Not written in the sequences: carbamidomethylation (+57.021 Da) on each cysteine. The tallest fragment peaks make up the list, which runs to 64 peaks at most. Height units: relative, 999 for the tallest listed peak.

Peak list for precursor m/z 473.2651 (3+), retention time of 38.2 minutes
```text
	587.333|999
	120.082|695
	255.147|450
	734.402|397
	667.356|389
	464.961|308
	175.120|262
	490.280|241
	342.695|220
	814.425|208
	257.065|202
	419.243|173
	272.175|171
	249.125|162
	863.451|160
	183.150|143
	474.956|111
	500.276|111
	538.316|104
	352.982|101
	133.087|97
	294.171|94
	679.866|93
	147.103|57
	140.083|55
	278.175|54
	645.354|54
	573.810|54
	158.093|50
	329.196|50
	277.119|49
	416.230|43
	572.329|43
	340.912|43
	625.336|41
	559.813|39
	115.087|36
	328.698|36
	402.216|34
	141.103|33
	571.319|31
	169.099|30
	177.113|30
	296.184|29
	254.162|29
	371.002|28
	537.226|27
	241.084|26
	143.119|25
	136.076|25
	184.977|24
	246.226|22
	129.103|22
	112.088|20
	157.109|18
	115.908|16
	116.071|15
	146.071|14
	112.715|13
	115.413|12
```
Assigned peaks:
m/z 112.088: R-NH3 immonium
m/z 120.082: F immonium
m/z 141.103: internal PA-CO
m/z 157.109: b2²⁺
m/z 158.093: y1-NH3
m/z 169.099: internal PA
m/z 175.120: y1
m/z 249.125: internal EF-CO
m/z 254.162: y2-H2O
m/z 255.147: y2-NH3
m/z 272.175: y2
m/z 277.119: internal EF
m/z 278.175: b4²⁺
m/z 294.171: y5²⁺
m/z 296.184: b2-NH3
m/z 342.695: b5²⁺
m/z 402.216: y3-NH3
m/z 416.230: b6²⁺
m/z 419.243: y3
m/z 490.280: y4
m/z 500.276: b8²⁺
m/z 538.316: b4-NH3
m/z 573.810: b9²⁺
m/z 587.333: y5
m/z 667.356: b5-NH3
m/z 734.402: y6
m/z 814.425: b6-NH3
m/z 863.451: y7
Rank 1: RRLEEFPAFPR [0.99]
Modified residues: none | Molecular formula: C65H100N20O16 | Cleavages seen: 8 of 10 | Protein: Sorting nexin-15 (SNX15, Q9NRS6) | Residues: 71-81 | Species: Homo sapiens | Residues whose order the peaks leave open: L3-E4

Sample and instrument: Derived from Homo sapiens. The fragmentation method was HCD.